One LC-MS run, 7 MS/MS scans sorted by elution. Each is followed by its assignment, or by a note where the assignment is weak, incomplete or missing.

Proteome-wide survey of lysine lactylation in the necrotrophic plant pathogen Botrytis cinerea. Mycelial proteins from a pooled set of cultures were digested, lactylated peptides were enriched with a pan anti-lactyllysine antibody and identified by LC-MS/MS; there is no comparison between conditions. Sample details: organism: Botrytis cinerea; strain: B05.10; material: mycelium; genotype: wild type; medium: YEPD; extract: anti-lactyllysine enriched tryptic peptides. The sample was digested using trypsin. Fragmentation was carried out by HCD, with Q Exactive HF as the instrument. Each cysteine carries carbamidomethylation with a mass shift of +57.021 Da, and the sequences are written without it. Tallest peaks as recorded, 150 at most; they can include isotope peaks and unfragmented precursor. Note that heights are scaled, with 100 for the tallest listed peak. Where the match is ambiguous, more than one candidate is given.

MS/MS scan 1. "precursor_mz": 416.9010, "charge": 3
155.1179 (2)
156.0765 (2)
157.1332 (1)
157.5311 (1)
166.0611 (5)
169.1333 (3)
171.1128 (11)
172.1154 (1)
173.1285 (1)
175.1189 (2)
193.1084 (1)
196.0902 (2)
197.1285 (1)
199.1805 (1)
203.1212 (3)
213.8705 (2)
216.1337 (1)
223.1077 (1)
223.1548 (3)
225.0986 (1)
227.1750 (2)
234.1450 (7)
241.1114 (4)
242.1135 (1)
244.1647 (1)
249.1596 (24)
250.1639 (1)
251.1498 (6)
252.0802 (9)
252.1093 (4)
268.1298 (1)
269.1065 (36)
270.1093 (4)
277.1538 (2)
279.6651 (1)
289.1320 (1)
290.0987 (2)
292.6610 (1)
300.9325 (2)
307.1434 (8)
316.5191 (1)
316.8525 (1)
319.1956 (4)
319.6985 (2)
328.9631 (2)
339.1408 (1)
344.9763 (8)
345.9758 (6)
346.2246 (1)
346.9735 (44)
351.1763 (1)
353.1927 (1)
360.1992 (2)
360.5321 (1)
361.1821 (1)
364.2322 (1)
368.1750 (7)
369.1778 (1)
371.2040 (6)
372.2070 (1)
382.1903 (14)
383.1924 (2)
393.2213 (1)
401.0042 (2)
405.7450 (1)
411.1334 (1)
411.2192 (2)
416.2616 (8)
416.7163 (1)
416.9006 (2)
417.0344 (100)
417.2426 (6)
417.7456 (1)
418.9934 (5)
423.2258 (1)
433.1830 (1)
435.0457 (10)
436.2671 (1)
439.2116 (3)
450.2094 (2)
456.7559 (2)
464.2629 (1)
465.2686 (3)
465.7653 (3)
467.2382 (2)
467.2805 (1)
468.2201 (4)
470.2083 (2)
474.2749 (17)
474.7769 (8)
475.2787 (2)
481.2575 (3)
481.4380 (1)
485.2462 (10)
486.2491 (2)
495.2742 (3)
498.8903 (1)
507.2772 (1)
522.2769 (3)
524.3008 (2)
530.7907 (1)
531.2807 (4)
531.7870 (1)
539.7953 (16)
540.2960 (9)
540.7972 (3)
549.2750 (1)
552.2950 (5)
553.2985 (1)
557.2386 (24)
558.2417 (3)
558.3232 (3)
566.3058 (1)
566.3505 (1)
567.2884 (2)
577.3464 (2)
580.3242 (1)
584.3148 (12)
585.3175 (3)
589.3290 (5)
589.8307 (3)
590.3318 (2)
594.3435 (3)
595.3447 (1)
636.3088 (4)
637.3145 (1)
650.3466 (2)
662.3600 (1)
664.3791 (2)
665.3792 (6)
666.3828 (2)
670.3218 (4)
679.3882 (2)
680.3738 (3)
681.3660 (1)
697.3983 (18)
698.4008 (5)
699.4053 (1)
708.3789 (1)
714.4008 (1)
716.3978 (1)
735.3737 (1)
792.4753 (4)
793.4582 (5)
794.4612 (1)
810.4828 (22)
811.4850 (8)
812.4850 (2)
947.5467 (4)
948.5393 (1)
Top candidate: AVMHLLVNHSK
Conf.: 0.99
Modifications: none | Molecular formula: C55H93N17O14S | Intensity explained: 40% | Bonds covered: 9 of 10 | Precursor neutral mass: 1247.681 Da | Residues whose order the peaks leave open: S10-K11
What each peak is:
- b2, 171.1128
- b2 M+1, 172.1154
- y2-H2O, 216.1337
- y2, 234.1450
- y5 2+, 292.6610
- y8 3+, 316.5191
- internal NHS, 339.1408
- internal VNH, 351.1763
- y3-H2O, 353.1927
- y9 3+, 360.1992
- y9 3+ M+1, 360.5321
- internal HLL, 364.2322
- internal VMH, 368.1750
- internal VMH M+1, 369.1778
- y3, 371.2040
- y3 M+1, 372.2070
- internal MHL, 382.1903
- internal MHL M+1, 383.1924
- y10 3+, 393.2213
- y7 2+, 405.7450
- a4, 411.2192
- prec 3+, 416.9006
- b4, 439.2116
- internal LVNH, 464.2629
- y8-H2O 2+, 465.2686
- y4-H2O, 467.2382
- y4-NH3, 468.2201
- y8 2+, 474.2749
- y8 2+ M+1, 474.7769
- y8 2+ M+2, 475.2787
- internal VMHL, 481.2575
- y4, 485.2462
- y4 M+1, 486.2491
- internal MHLL, 495.2742
- a5, 524.3008
- y9-H2O 2+, 530.7907
- y9-NH3 2+, 531.2807
- y9-NH3 2+ M+1, 531.7870
- y9 2+, 539.7953
- y9 2+ M+1, 540.2960
- y9 2+ M+2, 540.7972
- b5, 552.2950
- b5 M+1, 553.2985
- y5-H2O, 566.3058
- y5-NH3, 567.2884
- y10-H2O 2+, 580.3242
- y5, 584.3148
- y5 M+1, 585.3175
- y10 2+, 589.3290
- y10 2+ M+1, 589.8307
- y10 2+ M+2, 590.3318
- b6, 665.3792
- b6 M+1, 666.3828
- y6-H2O, 679.3882
- y6-NH3, 680.3738
- y6, 697.3983
- y6 M+1, 698.4008
- y6 M+2, 699.4053
- y7-H2O, 792.4753
- y7-NH3, 793.4582
- y7-NH3 M+1, 794.4612
- y7, 810.4828
- y7 M+1, 811.4850
- y7 M+2, 812.4850
- y8, 947.5467

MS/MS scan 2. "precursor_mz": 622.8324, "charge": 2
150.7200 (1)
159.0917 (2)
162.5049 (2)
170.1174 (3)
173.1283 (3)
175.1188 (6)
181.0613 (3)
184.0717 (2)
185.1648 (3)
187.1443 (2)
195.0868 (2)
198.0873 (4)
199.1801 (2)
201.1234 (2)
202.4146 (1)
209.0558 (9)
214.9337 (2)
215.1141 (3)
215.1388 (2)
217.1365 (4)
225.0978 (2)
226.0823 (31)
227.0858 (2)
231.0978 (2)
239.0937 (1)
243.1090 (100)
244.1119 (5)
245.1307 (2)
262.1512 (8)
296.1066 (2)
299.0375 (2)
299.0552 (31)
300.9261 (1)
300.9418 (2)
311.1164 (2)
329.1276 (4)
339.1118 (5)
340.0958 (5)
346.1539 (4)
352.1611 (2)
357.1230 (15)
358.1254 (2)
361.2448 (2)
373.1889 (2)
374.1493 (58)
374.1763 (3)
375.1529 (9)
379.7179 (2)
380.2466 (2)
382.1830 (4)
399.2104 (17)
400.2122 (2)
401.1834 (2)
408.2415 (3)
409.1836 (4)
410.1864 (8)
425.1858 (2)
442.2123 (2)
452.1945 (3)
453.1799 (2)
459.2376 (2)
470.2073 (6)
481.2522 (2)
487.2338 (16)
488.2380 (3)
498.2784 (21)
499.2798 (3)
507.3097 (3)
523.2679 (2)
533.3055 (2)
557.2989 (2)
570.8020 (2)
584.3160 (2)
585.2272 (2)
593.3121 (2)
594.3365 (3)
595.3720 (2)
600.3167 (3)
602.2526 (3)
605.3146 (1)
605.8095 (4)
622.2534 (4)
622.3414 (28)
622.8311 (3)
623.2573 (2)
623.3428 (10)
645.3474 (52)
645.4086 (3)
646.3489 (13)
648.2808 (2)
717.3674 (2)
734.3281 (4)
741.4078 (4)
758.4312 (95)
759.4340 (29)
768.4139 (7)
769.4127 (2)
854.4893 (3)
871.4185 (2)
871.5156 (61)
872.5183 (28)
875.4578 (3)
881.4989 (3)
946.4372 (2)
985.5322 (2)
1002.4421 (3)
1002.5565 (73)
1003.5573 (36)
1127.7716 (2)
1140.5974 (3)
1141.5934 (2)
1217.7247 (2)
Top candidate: NQMIIFVHSR
Conf.: 0.65
Runners-up: NQMLIFVHSR - 0.35
Precursor neutral mass: 1243.650 Da
What each peak is, taking the likeliest candidate:
- y1, 175.1188
- a2, 215.1141
- internal MI-CO, 217.1365
- b2-H2O, 225.0978
- b2-NH3, 226.0823
- b2-NH3 M+1, 227.0858
- b2, 243.1090
- b2 M+1, 244.1119
- internal MI, 245.1307
- y2, 262.1512
- a3, 346.1539
- b3-NH3, 357.1230
- b3-NH3 M+1, 358.1254
- internal QMI, 373.1889
- b3, 374.1493
- b3 M+1, 375.1529
- y6 2+, 379.7179
- y3-NH3, 382.1830
- y3, 399.2104
- y3 M+1, 400.2122
- a4, 459.2376
- b4-NH3, 470.2073
- y4-NH3, 481.2522
- b4, 487.2338
- b4 M+1, 488.2380
- y4, 498.2784
- y4 M+1, 499.2798
- y9-NH3 2+, 557.2989
- b5, 600.3167
- prec 2+, 622.8311
- y5, 645.3474
- y5 M+1, 646.3489
- y6-NH3, 741.4078
- y6, 758.4312
- y6 M+1, 759.4340
- y7-NH3, 854.4893
- y7, 871.5156
- y7 M+1, 872.5183
- y8-NH3, 985.5322
- y8, 1002.5565
- y8 M+1, 1003.5573

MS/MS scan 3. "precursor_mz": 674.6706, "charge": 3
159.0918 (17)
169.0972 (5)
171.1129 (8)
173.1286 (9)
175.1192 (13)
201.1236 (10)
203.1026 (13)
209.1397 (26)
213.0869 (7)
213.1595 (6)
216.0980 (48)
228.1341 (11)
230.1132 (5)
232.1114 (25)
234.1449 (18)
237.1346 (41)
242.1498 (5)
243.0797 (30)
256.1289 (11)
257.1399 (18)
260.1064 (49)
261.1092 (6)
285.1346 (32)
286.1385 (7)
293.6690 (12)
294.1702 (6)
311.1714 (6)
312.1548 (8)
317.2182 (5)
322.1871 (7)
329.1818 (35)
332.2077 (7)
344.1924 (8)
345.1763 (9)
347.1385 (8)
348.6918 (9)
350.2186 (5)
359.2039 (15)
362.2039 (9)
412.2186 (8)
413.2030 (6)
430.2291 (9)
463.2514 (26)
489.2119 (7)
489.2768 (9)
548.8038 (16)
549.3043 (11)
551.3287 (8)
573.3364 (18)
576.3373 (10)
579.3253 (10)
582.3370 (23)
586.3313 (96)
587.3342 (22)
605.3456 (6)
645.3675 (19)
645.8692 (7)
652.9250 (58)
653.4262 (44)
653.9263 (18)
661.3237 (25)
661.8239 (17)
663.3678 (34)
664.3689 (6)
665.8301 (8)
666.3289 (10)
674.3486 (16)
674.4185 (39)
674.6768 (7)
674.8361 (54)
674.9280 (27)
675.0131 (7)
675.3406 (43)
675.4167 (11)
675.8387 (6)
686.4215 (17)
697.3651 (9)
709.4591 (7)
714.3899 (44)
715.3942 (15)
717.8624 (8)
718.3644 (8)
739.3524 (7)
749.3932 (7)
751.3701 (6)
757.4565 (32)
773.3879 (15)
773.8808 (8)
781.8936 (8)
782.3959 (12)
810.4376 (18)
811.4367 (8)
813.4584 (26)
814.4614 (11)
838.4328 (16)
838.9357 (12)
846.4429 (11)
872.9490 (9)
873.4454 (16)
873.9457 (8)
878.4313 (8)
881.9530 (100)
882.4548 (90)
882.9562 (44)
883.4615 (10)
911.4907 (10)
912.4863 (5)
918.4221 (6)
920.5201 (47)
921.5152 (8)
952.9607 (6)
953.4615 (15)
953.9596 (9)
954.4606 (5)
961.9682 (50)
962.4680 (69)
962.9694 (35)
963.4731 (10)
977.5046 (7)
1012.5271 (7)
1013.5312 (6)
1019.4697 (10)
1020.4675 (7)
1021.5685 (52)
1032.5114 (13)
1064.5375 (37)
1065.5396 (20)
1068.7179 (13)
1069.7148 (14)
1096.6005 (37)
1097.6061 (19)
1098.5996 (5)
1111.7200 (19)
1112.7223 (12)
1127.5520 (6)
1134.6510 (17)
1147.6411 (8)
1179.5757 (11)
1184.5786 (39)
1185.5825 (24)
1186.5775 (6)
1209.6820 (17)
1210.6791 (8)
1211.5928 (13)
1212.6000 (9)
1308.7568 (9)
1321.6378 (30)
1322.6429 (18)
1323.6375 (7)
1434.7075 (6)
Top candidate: VCSIQLHGDTTFSLTQSK
Conf.: 0.99
Modifications: only the fixed ones | Molecular formula: C86H140N24O30S | Intensity explained: 38% | Bonds covered: 16 of 17 | Precursor neutral mass: 2020.990 Da | Residues whose order the peaks leave open: S17-K18
What each peak is:
- a2, 232.1114
- y2, 234.1449
- b2, 260.1064
- b2 M+1, 261.1092
- internal SIQ-H2O, 311.1714
- internal SIQ, 329.1818
- y3-H2O, 344.1924
- y3-NH3, 345.1763
- b3, 347.1385
- y3, 362.2039
- internal SLTQ, 430.2291
- y4, 463.2514
- internal CSIQ, 489.2119
- y5, 576.3373
- y12 2+, 661.3237
- y12 2+ M+1, 661.8239
- y6, 663.3678
- y6 M+1, 664.3689
- y13 2+, 717.8624
- y13 2+ M+1, 718.3644
- y14-NH3 2+, 773.3879
- y14 2+, 781.8936
- y14 2+ M+1, 782.3959
- y7, 810.4376
- y7 M+1, 811.4367
- y16-H2O 2+, 872.9490
- y16-NH3 2+, 873.4454
- y16-NH3 2+ M+1, 873.9457
- y16 2+, 881.9530
- y16 2+ M+1, 882.4548
- y16 2+ M+2, 882.9562
- y16 2+ M+3, 883.4615
- y8, 911.4907
- y8 M+1, 912.4863
- y17-H2O 2+, 952.9607
- y17-NH3 2+, 953.4615
- y17-NH3 2+ M+1, 953.9596
- y17-NH3 2+ M+2, 954.4606
- y17 2+, 961.9682
- y17 2+ M+1, 962.4680
- y17 2+ M+2, 962.9694
- y17 2+ M+3, 963.4731
- y9, 1012.5271
- y9 M+1, 1013.5312
- y10, 1127.5520
- y11, 1184.5786
- y11 M+1, 1185.5825
- y11 M+2, 1186.5775
- y12, 1321.6378
- y12 M+1, 1322.6429
- y12 M+2, 1323.6375

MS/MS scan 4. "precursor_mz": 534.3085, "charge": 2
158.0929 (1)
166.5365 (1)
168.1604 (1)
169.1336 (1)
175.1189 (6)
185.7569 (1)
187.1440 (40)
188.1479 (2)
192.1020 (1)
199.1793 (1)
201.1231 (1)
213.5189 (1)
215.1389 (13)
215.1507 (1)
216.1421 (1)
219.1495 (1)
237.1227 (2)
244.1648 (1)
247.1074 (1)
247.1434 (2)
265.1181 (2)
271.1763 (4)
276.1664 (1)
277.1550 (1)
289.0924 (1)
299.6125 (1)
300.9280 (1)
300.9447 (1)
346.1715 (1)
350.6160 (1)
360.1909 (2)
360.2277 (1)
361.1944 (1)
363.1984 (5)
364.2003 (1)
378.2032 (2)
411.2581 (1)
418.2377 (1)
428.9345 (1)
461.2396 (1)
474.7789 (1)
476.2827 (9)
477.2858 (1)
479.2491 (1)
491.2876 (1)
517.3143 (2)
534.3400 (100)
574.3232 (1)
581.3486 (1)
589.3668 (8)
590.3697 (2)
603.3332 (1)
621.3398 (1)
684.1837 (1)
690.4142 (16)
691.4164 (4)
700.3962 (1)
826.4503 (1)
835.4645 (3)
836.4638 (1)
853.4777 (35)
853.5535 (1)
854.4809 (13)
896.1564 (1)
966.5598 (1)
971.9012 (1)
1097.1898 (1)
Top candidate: TLYTLISTR
Conf.: 0.99
Modifications: none | Molecular formula: C48H82N12O15 | Intensity explained: 59% | Bonds covered: 8 of 8 | Precursor neutral mass: 1066.602 Da | Residues whose order the peaks leave open: none
What each peak is:
- y1-NH3, 158.0929
- y1, 175.1189
- a2, 187.1440
- a2 M+1, 188.1479
- internal IS, 201.1231
- b2, 215.1389
- b2 M+1, 216.1421
- internal YT-CO, 237.1227
- internal YT-H2O, 247.1074
- internal YT, 265.1181
- y2, 276.1664
- internal LY, 277.1550
- y3-NH3, 346.1715
- b3-H2O, 360.1909
- b3-H2O M+1, 361.1944
- y3, 363.1984
- y3 M+1, 364.2003
- b3, 378.2032
- y7-H2O 2+, 418.2377
- b4-H2O, 461.2396
- y8-H2O 2+, 474.7789
- y4, 476.2827
- y4 M+1, 477.2858
- b4, 479.2491
- internal LYTL, 491.2876
- b5-H2O, 574.3232
- y5, 589.3668
- y5 M+1, 590.3697
- y6, 690.4142
- y6 M+1, 691.4164
- y7-H2O, 835.4645
- y7-H2O M+1, 836.4638
- y7, 853.4777
- y7 M+1, 854.4809
- y8, 966.5598

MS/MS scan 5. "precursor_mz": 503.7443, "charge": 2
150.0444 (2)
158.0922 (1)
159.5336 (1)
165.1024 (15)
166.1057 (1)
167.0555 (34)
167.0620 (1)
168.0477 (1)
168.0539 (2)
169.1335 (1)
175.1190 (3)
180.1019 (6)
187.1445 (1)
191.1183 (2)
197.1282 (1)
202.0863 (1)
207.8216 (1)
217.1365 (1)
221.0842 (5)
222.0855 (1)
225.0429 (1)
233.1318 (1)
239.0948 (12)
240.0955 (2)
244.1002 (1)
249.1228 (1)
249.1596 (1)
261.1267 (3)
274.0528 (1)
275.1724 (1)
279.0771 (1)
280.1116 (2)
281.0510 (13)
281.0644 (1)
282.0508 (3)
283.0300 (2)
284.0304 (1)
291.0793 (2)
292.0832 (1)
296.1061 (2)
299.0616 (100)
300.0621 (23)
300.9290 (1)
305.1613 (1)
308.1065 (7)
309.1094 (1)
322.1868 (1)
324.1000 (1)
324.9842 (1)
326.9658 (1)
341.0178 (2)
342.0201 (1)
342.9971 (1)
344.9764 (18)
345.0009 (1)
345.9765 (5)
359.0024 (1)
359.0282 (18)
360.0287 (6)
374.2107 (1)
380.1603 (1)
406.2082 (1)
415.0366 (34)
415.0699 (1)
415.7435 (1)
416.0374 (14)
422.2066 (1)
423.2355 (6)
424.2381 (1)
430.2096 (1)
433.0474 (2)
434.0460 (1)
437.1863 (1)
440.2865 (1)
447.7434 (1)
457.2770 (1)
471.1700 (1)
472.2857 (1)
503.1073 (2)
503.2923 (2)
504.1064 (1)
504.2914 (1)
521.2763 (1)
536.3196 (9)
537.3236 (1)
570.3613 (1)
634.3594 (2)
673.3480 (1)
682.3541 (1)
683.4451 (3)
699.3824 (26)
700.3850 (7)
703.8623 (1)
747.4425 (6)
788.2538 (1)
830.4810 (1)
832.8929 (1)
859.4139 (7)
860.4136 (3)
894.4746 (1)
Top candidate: FCYITFR
Conf.: 0.99
Modifications: only the fixed ones | Molecular formula: C48H67N11O11S | Intensity explained: 17% | Bonds covered: 6 of 6 | Precursor neutral mass: 1005.474 Da | Residues whose order the peaks leave open: none
What each peak is:
- y1-NH3, 158.0922
- y1, 175.1190
- a2, 280.1116
- y2-NH3, 305.1613
- b2, 308.1065
- b2 M+1, 309.1094
- y2, 322.1868
- y3-NH3, 406.2082
- y3, 423.2355
- y3 M+1, 424.2381
- y6 2+, 430.2096
- b3, 471.1700
- y4, 536.3196
- y4 M+1, 537.3236
- y5-NH3, 682.3541
- y5, 699.3824
- y5 M+1, 700.3850
- y6, 859.4139
- y6 M+1, 860.4136

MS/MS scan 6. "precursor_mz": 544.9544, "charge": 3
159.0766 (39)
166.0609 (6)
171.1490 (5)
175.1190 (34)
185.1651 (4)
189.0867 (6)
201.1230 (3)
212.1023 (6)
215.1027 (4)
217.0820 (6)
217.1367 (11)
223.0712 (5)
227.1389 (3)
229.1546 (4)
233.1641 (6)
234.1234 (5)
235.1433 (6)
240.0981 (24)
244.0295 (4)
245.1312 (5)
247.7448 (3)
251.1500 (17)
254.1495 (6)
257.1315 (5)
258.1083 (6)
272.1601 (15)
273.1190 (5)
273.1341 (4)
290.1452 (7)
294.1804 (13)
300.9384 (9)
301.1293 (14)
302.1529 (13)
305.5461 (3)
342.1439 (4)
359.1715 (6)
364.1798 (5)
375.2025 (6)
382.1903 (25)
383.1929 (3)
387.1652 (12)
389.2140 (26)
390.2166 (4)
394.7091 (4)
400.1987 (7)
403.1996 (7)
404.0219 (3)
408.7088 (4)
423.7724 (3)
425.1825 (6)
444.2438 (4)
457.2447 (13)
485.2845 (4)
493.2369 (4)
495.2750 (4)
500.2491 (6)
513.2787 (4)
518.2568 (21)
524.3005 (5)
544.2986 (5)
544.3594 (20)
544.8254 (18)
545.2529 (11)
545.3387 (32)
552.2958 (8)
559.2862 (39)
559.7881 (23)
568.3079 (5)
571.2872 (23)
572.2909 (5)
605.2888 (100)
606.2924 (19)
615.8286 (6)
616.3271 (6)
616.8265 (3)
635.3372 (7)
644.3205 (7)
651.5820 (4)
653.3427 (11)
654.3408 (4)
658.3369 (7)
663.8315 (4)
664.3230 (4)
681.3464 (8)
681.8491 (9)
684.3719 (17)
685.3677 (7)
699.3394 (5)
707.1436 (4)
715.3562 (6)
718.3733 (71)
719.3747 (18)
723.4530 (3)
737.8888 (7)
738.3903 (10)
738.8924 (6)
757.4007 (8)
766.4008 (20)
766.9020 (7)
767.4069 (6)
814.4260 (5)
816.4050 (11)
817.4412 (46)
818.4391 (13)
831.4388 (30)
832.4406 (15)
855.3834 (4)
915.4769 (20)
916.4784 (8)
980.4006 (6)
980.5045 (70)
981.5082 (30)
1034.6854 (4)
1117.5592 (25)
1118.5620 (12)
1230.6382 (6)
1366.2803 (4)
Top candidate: TGLMIHYVISEVDR
Conf.: 0.99
Modifications: none | Molecular formula: C72H117N19O22S | Intensity explained: 68% | Bonds covered: 13 of 13 | Precursor neutral mass: 1631.841 Da | Residues whose order the peaks leave open: none
What each peak is:
- b2, 159.0766
- y1, 175.1190
- internal SE-CO, 189.0867
- internal IS, 201.1230
- internal VD, 215.1027
- internal SE, 217.0820
- internal LM-CO, 217.1367
- internal LM, 245.1312
- internal IH, 251.1500
- b3-H2O, 254.1495
- b3, 272.1601
- y2-NH3, 273.1190
- internal HY-CO, 273.1341
- y2, 290.1452
- internal HY, 301.1293
- internal GLM, 302.1529
- internal MIH, 382.1903
- internal MIH M+1, 383.1929
- y3, 389.2140
- y3 M+1, 390.2166
- internal HYV, 400.1987
- b4, 403.1996
- b7 2+, 408.7088
- internal LMIH, 495.2750
- y4-H2O, 500.2491
- internal IHYV, 513.2787
- y4, 518.2568
- internal MIHY, 545.2529
- y9 2+, 559.2862
- y9 2+ M+1, 559.7881
- y5, 605.2888
- y5 M+1, 606.2924
- y10 2+, 615.8286
- y10 2+ M+1, 616.3271
- y10 2+ M+2, 616.8265
- b6-H2O, 635.3372
- b6, 653.3427
- b6 M+1, 654.3408
- y11 2+, 681.3464
- y11 2+ M+1, 681.8491
- y6, 718.3733
- y6 M+1, 719.3747
- y12 2+, 737.8888
- y12 2+ M+1, 738.3903
- y12 2+ M+2, 738.8924
- y13-H2O 2+, 757.4007
- y13 2+, 766.4008
- y13 2+ M+1, 766.9020
- y13 2+ M+2, 767.4069
- b7, 816.4050
- y7, 817.4412
- y7 M+1, 818.4391
- b8, 915.4769
- b8 M+1, 916.4784
- y8, 980.5045
- y8 M+1, 981.5082
- y9, 1117.5592
- y9 M+1, 1118.5620
- y10, 1230.6382

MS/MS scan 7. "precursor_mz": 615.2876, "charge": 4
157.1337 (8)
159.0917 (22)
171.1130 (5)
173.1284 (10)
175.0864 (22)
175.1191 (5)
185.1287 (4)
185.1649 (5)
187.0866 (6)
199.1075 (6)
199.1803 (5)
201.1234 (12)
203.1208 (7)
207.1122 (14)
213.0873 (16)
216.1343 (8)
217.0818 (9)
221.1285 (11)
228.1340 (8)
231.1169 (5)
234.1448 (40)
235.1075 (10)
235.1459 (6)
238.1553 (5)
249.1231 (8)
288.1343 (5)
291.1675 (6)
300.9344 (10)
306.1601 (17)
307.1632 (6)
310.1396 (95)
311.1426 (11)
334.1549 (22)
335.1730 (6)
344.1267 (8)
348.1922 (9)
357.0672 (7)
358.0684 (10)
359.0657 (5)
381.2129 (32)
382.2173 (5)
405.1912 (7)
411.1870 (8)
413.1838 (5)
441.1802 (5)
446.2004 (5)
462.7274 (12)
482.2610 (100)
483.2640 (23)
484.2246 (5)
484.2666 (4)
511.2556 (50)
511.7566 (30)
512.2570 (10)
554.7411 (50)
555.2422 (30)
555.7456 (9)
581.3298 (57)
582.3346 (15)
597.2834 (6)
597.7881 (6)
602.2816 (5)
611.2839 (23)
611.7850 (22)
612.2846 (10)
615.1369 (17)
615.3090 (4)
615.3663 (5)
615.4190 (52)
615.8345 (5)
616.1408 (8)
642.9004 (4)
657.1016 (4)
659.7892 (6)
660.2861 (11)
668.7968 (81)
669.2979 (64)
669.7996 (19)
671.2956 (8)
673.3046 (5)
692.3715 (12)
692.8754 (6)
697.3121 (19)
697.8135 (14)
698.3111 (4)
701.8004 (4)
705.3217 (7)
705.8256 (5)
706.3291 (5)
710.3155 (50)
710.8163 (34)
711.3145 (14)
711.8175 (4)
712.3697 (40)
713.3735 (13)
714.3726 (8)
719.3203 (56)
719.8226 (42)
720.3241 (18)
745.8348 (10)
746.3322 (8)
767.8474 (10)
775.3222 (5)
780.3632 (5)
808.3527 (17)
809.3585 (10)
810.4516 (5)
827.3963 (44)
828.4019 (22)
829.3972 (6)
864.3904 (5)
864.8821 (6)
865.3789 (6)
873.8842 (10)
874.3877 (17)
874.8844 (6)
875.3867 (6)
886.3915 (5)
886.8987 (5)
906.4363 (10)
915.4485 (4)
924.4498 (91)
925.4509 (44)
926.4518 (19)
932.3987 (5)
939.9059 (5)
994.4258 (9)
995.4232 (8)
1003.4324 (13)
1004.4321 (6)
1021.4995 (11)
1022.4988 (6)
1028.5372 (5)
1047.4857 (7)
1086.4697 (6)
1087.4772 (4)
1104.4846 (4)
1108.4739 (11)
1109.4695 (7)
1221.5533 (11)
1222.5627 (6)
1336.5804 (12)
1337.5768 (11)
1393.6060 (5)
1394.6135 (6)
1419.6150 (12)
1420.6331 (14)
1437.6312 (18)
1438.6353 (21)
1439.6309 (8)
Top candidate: FWAHEHWNLDTPPDMVTFSK
Conf.: 0.99
Modifications: none | Molecular formula: C115H156N28O31S | Intensity explained: 81% | Bonds covered: 16 of 19 | Precursor neutral mass: 2457.121 Da | Residues whose order the peaks leave open: F1-W2, H4-E5, S19-K20
What each peak is:
- immonium W, 159.0917
- internal TP-CO, 171.1130
- internal VT-CO, 173.1284
- internal TP, 199.1075
- internal VT, 201.1234
- internal MV-CO, 203.1208
- internal FS-CO, 207.1122
- internal PD, 213.0873
- y2-H2O, 216.1343
- internal DT, 217.0818
- internal TF-CO, 221.1285
- internal NL, 228.1340
- internal MV, 231.1169
- y2, 234.1448
- internal FS, 235.1075
- y2 M+1, 235.1459
- internal TF, 249.1231
- y5 2+, 291.1675
- a2, 306.1601
- a2 M+1, 307.1632
- internal PPD, 310.1396
- internal PPD M+1, 311.1426
- b2, 334.1549
- internal PDM, 344.1267
- internal VTF, 348.1922
- y3, 381.2129
- y3 M+1, 382.2173
- b3, 405.1912
- internal DTPP, 411.1870
- internal PPDM, 441.1802
- b10 3+, 446.2004
- y8 2+, 462.7274
- y4, 482.2610
- y4 M+1, 483.2640
- y4 M+2, 484.2666
- y9 2+, 511.2556
- y9 2+ M+1, 511.7566
- y9 2+ M+2, 512.2570
- b8 2+, 554.7411
- b8 2+ M+1, 555.2422
- b8 2+ M+2, 555.7456
- y5, 581.3298
- y5 M+1, 582.3346
- b9-H2O 2+, 602.2816
- b9 2+, 611.2839
- b9 2+ M+1, 611.7850
- b9 2+ M+2, 612.2846
- b10-H2O 2+, 659.7892
- b10-NH3 2+, 660.2861
- b10 2+, 668.7968
- b10 2+ M+1, 669.2979
- b10 2+ M+2, 669.7996
- b5, 671.2956
- b11-H2O 2+, 710.3155
- b11-H2O 2+ M+1, 710.8163
- b11-H2O 2+ M+2, 711.3145
- b11-H2O 2+ M+3, 711.8175
- y6, 712.3697
- y6 M+1, 713.3735
- y6 M+2, 714.3726
- b11 2+, 719.3203
- b11 2+ M+1, 719.8226
- b11 2+ M+2, 720.3241
- b12 2+, 767.8474
- b6, 808.3527
- b6 M+1, 809.3585
- y7, 827.3963
- y7 M+1, 828.4019
- b14-H2O 2+, 864.8821
- b14-H2O 2+ M+1, 865.3789
- b14 2+, 873.8842
- b14 2+ M+1, 874.3877
- b14 2+ M+2, 874.8844
- b14 2+ M+3, 875.3867
- y8-H2O, 906.4363
- y8, 924.4498
- y8 M+1, 925.4509
- y8 M+2, 926.4518
- b7, 994.4258
- b7 M+1, 995.4232
- y9, 1021.4995
- y9 M+1, 1022.4988
- b18-NH3 2+, 1104.4846
- b8, 1108.4739
- b8 M+1, 1109.4695
- b9, 1221.5533
- b9 M+1, 1222.5627
- b10, 1336.5804
- b10 M+1, 1337.5768
- b11-H2O, 1419.6150
- b11, 1437.6312
- b11 M+1, 1438.6353
- b11 M+2, 1439.6309